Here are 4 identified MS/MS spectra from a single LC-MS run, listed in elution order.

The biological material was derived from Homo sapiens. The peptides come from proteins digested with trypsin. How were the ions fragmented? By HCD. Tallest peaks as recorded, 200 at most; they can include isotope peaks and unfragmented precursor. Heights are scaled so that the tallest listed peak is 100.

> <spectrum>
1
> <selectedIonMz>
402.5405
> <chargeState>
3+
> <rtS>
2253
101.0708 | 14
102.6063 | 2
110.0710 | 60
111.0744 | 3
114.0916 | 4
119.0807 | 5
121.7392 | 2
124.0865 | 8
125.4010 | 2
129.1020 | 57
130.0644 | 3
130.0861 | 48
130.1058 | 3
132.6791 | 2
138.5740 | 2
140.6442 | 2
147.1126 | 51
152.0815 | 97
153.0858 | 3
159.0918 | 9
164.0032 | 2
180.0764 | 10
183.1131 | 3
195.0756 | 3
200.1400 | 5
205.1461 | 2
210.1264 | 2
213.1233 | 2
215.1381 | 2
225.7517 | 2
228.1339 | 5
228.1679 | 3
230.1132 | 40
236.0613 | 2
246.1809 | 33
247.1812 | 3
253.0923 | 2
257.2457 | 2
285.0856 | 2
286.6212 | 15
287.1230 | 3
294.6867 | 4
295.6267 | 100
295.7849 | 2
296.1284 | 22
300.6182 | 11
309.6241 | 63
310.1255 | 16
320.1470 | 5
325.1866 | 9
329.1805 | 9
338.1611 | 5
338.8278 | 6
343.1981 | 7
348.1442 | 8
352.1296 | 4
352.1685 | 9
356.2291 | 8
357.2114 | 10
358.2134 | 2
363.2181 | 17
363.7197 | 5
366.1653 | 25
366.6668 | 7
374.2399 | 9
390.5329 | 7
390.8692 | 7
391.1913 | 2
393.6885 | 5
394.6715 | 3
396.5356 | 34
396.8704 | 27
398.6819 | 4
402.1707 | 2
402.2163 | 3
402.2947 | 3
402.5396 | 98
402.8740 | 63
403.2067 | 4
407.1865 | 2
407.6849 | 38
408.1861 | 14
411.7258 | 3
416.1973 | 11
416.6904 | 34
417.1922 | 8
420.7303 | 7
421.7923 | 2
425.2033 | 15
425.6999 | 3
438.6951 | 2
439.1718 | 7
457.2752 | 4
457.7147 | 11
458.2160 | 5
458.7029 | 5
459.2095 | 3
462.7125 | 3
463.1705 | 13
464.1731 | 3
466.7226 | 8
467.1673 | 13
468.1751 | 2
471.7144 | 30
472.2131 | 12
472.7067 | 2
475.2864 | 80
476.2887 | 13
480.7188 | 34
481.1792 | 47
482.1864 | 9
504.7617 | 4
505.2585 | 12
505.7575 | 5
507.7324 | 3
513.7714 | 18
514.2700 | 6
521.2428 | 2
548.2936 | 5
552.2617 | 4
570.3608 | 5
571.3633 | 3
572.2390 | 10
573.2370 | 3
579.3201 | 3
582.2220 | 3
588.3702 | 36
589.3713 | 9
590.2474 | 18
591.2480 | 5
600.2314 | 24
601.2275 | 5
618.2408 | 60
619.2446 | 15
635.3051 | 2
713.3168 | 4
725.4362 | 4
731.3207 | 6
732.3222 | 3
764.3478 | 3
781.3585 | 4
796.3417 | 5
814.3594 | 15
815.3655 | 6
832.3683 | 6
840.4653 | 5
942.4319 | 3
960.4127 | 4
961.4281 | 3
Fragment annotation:
y1+ 147.11
y2+ 246.18
y3+ 374.24
y4+ 475.29
y5+ 588.37
y5++ 294.69
y6+ 725.44
y6++ 363.22
y7++ 420.73
y8++ 513.77
b1+ 180.08
b3+ 481.18
b4+ 618.24
b4++ 309.62
b5+ 731.32
b5++ 366.17
b6+ 832.37
b6++ 416.69
b7++ 480.72
y1-H2O+ 129.10
y1-NH3+ 130.09
y2-H2O+ 228.17
y3-H2O+ 356.23
y3-NH3+ 357.21
y4-H2O+ 457.28
y5-H2O+ 570.36
y7-H2O++ 411.73
y8-H2O++ 504.76
y8-NH3++ 505.26
b2-H2O+ 348.14
b3-H2O+ 463.17
b4-H2O+ 600.23
b4-H2O++ 300.62
b5-H2O+ 713.32
b6-H2O+ 814.36
b6-H2O++ 407.68
b7-H2O++ 471.71
b8-H2O++ 521.24
a1+ 152.08
a2+ 338.16
a4+ 590.25
prec-H2O+++ 396.54
prec+++ 402.54
int QV-CO 200.14
int LT 215.14
int QV 228.13
int TQ 230.11
int DH 253.09
int LTQ-H2O 325.19
int TQV 329.18
int LTQ 343.20
int WDH 439.17
Imm-Q 101.07
Imm-H 110.07
Imm-W 159.09
Imm-H M+1 111.07
y1-H2O+ M+1 130.11
a1+ M+1 153.09
b4++ M+1 310.13
y3-NH3+ M+1 358.21
y6++ M+1 363.72
b5++ M+1 366.67
prec-H2O+++ M+1 396.87
prec+++ M+1 402.87
prec+++ M+2 403.21
b6-H2O++ M+1 408.19
b6++ M+1 417.19
b3-H2O+ M+1 464.17
b7-H2O++ M+1 472.21
y4+ M+1 476.29
b3+ M+1 482.19
y8-NH3++ M+1 505.76
y8++ M+1 514.27
y5-H2O+ M+1 571.36
y5+ M+1 589.37
a4+ M+1 591.25
b4+ M+1 619.24
b5+ M+1 732.32
b6-H2O+ M+1 815.37
Suggested sequence: (ac)-HWDHLTQVK - 0.99
Share of listed intensity explained: 79%

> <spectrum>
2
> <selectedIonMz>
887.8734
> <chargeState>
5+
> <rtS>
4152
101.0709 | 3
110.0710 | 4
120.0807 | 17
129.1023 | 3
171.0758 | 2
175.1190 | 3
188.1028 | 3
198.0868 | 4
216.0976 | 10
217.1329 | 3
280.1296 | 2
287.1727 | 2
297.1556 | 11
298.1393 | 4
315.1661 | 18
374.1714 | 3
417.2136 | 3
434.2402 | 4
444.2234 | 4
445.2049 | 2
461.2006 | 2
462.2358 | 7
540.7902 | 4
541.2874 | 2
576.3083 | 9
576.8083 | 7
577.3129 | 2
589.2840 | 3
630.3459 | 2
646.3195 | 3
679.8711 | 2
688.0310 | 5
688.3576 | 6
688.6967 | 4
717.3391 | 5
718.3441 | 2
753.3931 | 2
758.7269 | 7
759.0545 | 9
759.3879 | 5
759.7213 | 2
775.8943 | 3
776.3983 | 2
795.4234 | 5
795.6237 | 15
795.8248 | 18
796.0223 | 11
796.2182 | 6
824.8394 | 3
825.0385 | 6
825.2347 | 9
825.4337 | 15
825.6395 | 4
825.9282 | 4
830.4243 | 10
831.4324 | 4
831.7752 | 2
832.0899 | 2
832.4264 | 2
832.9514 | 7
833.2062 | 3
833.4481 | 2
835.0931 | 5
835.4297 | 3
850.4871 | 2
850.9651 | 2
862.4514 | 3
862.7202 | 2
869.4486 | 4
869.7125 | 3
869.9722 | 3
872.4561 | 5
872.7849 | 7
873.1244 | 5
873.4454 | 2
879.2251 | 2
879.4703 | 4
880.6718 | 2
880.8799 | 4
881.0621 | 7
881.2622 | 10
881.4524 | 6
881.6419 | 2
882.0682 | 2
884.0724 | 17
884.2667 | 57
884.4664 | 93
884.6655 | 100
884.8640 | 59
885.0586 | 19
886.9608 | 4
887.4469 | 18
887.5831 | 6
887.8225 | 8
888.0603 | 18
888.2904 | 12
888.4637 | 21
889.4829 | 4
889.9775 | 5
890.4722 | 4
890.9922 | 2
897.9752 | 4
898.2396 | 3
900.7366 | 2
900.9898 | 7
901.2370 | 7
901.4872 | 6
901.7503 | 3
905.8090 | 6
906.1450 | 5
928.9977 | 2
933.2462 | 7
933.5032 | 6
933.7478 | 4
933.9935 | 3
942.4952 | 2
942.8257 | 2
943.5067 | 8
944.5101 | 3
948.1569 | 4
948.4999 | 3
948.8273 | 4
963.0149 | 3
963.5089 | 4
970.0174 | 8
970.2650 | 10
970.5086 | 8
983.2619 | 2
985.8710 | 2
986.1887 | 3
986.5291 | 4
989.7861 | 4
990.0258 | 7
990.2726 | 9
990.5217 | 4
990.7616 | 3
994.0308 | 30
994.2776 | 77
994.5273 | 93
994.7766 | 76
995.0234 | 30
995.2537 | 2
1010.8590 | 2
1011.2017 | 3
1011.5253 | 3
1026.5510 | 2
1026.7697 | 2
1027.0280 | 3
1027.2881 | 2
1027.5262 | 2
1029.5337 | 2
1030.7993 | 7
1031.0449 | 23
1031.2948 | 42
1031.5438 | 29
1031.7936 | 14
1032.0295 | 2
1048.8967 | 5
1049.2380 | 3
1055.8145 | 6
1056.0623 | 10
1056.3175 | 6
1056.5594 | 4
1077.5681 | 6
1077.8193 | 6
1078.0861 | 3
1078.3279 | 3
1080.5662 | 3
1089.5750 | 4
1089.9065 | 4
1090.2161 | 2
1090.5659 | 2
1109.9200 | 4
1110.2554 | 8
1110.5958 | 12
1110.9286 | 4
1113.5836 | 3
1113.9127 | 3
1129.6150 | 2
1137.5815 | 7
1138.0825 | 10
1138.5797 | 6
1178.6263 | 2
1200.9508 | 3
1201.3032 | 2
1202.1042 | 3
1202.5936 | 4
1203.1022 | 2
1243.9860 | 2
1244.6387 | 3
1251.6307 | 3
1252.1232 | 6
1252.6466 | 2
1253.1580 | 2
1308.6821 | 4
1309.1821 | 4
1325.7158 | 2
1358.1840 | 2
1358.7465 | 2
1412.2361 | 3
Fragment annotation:
y1+ 175.12
y4+ 589.28
y5+ 717.34
y6+ 830.42
y7+ 943.51
y8+ 1080.57
y8++ 540.79
y9++ 576.31
y13++ 775.89
y14++ 825.43
y15++ 889.48
y16++ 963.01
y17+++ 688.03
y19++ 1137.58
y19+++ 758.73
y20++ 1202.10
y21++ 1251.63
y22+++ 872.46
y24+++ 948.16
y27+++ 1077.57
y28+++ 1109.92
y35^5 824.84
b2+ 216.10
b3+ 315.17
b4+ 462.24
b20++ 1129.62
b26+++ 985.87
b2-H2O+ 198.09
b3-H2O+ 297.16
b3-NH3+ 298.14
b4-H2O+ 444.22
b4-NH3+ 445.20
b21-NH3++ 1178.63
a1+ 101.07
a2+ 188.10
a3+ 287.17
a4+ 434.24
prec-H2O^5 884.07
prec-NH3^5 884.27
int PFE 374.17
int PFES 461.20
int PFESGK 646.32
Imm-H 110.07
Imm-F 120.08
y8++ M+1 541.29
y9++ M+1 576.81
y9++ M+2 577.31
y5+ M+1 718.34
y19+++ M+1 759.05
y19+++ M+2 759.39
y19+++ M+3 759.72
y13++ M+1 776.40
y35^5 M+1 825.04
y35^5 M+2 825.23
y14++ M+1 825.93
y6+ M+1 831.43
y22+++ M+1 872.78
y22+++ M+2 873.12
prec-NH3^5 M+1 884.47
prec-NH3^5 M+2 884.67
prec-NH3^5 M+3 884.86
y15++ M+1 889.98
y15++ M+2 890.47
y7+ M+1 944.51
y24+++ M+1 948.50
y24+++ M+2 948.83
y16++ M+1 963.51
y28+++ M+1 1110.26
y28+++ M+2 1110.60
y28+++ M+3 1110.93
y19++ M+1 1138.08
y19++ M+2 1138.58
y21++ M+1 1252.12
Suggested sequence: QSVFPFESGKPFKIQVLVEPDHFKVAVNDAHLLQYNHR with an M+1 precursor - 0.90
Share of listed intensity explained: 42%

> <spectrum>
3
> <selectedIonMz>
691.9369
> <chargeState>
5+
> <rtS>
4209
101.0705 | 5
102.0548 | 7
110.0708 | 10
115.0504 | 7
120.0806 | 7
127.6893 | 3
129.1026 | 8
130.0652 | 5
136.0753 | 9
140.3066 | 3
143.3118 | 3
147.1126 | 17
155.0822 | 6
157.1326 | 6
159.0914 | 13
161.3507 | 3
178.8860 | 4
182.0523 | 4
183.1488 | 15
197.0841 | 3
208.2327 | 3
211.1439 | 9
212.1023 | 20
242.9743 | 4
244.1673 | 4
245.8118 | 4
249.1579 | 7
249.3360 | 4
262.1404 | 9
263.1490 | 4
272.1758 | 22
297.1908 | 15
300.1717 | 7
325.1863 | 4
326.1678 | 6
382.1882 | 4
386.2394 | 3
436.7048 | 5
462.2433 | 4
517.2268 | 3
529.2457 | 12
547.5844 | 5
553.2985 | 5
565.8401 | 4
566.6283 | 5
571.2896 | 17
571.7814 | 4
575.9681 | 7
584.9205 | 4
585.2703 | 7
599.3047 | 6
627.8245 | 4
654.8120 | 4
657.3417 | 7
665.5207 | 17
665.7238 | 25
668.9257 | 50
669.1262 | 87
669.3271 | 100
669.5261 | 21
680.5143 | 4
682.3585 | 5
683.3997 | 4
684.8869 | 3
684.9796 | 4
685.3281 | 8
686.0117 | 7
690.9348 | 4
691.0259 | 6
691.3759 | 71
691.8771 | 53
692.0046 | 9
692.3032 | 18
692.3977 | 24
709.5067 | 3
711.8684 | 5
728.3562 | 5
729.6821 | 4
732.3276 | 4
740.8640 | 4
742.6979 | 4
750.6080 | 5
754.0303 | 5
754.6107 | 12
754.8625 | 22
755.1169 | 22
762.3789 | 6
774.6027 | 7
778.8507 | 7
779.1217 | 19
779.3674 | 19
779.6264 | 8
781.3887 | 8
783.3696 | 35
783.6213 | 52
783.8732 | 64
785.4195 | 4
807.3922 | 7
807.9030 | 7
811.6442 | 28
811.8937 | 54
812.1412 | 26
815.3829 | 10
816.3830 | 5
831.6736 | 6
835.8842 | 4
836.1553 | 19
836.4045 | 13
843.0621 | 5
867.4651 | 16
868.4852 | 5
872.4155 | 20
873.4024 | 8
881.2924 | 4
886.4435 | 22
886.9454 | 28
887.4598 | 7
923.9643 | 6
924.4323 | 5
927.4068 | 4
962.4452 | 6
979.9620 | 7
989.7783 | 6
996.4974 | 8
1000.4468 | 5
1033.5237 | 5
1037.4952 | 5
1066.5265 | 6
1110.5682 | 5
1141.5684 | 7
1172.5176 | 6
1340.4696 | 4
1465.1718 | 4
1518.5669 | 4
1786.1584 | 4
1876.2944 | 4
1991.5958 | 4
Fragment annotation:
y1+ 147.11
y2+ 262.14
y5+ 599.30
y6+ 728.36
y7+ 815.38
y8+ 872.42
y8++ 436.70
y10++ 529.25
y11+ 1172.52
y29^5 668.93
b2+ 115.05
b3+ 212.10
b4+ 325.19
y1-H2O+ 129.10
b12-NH3++ 627.82
b18-NH3++ 1033.52
a4+ 297.19
Imm-Q 101.07
Imm-E 102.05
Imm-H 110.07
Imm-F 120.08
Imm-Y 136.08
Imm-W 159.09
y29^5 M+1 669.13
y29^5 M+2 669.33
y29^5 M+3 669.53
y7+ M+1 816.38
Suggested sequence: GGPLDGTYRLIQFHFHWGSLDGQGSEHTVDK with an M+1 precursor - 0.85
Share of listed intensity explained: 29%

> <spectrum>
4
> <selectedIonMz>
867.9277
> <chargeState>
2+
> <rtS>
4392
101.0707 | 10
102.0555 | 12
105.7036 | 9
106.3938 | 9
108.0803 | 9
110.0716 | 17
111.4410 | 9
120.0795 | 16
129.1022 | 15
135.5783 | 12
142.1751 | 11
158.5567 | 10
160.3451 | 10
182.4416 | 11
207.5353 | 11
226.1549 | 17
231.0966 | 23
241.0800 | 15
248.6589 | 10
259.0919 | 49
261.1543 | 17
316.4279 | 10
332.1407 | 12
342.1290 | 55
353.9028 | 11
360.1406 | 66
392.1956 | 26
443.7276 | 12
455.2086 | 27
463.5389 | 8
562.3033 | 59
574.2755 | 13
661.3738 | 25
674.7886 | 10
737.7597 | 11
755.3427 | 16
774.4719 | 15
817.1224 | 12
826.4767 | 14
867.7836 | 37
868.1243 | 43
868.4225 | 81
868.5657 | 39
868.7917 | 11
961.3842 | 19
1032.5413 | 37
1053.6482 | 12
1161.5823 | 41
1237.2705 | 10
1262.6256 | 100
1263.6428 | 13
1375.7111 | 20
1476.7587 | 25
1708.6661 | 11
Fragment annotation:
y2+ 261.15
y3+ 392.20
y5+ 562.30
y6+ 661.37
y9+ 1032.54
y10+ 1161.58
y11+ 1262.63
y12+ 1375.71
y13+ 1476.76
b2+ 259.09
b3+ 360.14
b5+ 574.28
b8+ 961.38
y1-H2O+ 129.10
b2-H2O+ 241.08
b3-H2O+ 342.13
b4-H2O+ 455.21
a1+ 102.06
a2+ 231.10
a3+ 332.14
Suggested sequence: (ac)-SETITEEELVGLMNK - 0.99
Share of listed intensity explained: 55%